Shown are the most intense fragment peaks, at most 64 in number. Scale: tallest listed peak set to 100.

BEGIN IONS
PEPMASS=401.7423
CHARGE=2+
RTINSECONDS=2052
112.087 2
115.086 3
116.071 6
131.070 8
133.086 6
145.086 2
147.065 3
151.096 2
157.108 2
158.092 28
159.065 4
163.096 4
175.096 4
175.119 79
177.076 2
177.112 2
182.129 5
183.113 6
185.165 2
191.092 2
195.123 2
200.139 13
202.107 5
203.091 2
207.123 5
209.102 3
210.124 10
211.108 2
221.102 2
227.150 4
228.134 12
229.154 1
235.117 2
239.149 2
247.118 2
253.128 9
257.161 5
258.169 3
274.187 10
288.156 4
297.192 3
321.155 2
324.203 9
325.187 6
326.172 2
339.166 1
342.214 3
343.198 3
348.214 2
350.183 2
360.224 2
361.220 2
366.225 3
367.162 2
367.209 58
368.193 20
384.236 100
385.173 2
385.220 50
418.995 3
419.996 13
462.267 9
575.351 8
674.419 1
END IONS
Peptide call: GAVITVSR (fair, 75%); GAVITSVR (speculative, 20%)
The order of two neighbouring residues is in doubt.
Precursor neutral mass: 801.470 Da
Ion assignments, taking the likeliest candidate:
ion	m/z
y(1)	175.119
y(3)	361.220
y(4)	462.267
y(5)	575.351
y(6)	674.419
b(3)	228.134
y(1)-H2O	157.108
y(1)-NH3	158.092
b(3)-H2O	210.124
a(3)	200.139
TVS internal	288.156
immonium R-NH3	112.087

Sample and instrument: Protein digestion was performed with trypsin.